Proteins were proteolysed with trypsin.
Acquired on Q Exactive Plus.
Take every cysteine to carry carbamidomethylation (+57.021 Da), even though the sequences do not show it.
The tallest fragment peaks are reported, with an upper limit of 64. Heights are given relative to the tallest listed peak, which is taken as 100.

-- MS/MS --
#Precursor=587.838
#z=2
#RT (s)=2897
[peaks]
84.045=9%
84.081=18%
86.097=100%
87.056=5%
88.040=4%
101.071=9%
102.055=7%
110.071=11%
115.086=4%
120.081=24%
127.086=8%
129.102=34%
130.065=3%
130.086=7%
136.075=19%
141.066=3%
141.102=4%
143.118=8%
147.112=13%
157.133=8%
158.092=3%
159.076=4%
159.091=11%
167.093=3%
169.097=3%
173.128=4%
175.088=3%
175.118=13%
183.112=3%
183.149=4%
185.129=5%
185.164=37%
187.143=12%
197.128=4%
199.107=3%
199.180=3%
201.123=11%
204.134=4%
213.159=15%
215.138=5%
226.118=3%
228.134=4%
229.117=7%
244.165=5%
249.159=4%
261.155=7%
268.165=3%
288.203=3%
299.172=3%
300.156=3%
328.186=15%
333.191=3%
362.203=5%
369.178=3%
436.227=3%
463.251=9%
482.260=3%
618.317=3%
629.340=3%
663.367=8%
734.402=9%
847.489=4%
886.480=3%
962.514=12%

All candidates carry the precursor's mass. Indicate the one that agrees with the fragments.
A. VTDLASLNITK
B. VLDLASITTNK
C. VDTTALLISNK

B, i.e. VLDLASITTNK. Matching the b and y ions to the spectrum gives 2 for A, 10 for B and 2 for C.

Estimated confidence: 99%
Matched peaks:
  84.081 immonium K-NH3
  86.097 immonium L/I
  87.056 immonium N
  88.040 immonium D
  129.102 y1-H2O
  130.086 y1-NH3
  141.066 AS-H2O internal
  147.112 y1
  157.133 LA-CO internal
  159.076 AS internal
  173.128 SI-CO internal
  183.112 SI-H2O internal
  185.129 LA internal
  185.164 a2
  187.143 IT-CO internal
  197.128 IT-H2O internal
  201.123 SI internal
  213.159 b2
  215.138 IT internal
  229.117 LD internal
  261.155 y2
  300.156 DLA internal
  328.186 b3
  362.203 y3
  463.251 y4
  663.367 y6
  734.402 y7
  847.489 y8
  962.514 y9